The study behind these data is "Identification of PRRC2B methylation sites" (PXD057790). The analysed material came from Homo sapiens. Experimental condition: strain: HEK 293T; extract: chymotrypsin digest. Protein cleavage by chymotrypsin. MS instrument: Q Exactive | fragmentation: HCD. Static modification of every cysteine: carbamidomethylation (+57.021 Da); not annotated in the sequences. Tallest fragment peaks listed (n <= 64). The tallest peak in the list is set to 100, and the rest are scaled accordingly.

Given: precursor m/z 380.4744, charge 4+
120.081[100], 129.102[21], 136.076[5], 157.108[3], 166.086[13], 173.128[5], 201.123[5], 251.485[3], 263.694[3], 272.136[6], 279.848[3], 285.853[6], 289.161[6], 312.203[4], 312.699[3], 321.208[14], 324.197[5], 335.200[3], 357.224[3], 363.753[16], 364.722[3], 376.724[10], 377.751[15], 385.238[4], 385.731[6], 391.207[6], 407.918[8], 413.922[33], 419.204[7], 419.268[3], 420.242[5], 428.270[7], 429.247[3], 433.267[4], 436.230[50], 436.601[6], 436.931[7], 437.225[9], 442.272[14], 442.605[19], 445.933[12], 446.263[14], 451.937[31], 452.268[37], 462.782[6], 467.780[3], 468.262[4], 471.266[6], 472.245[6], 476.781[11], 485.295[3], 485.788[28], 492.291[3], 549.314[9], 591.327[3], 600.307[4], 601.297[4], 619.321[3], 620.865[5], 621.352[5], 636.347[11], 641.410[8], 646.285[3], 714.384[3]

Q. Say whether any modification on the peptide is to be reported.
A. No modifications to list.

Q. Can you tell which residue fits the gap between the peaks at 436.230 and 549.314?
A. Between the peaks lies a gap of 113.084, matching leucine or isoleucine (L/I), for which the residue mass is 113.084.

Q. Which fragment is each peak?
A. 120.08 (immonium F), 166.09 (y(1)), 173.13 (internal SI-CO), 201.12 (internal SI), 263.69 (b(4)(2+)), 312.20 (b(5)-H2O(2+)), 312.70 (b(5)-NH3(2+)), 321.21 (b(5)(2+)), 324.20 (b(8)(3+)), 357.22 (internal SIR), 377.75 (b(6)(2+)), 413.92 (b(10)(3+)), 419.20 (y(3)-NH3), 433.27 (b(7)-H2O(2+)), 436.23 (y(3)), 442.27 (b(7)(2+)), 451.94 (b(11)(3+)), 452.27 (b(11)(3+)+i), 471.27 (internal SIRN), 476.78 (b(8)-H2O(2+)), 485.79 (b(8)(2+)), 549.31 (y(4)), 619.32 (y(5)-NH3), 636.35 (y(5)), 641.41 (b(5))

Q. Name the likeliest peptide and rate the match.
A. LKRKDIESIRNF
Assignment confidence: 99%
Competing matches: n/a

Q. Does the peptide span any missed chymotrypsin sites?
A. Total missed: 1 (after L1).

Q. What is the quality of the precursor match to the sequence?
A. Since the calculated m/z is 380.4742, the error works out to +0.4 ppm.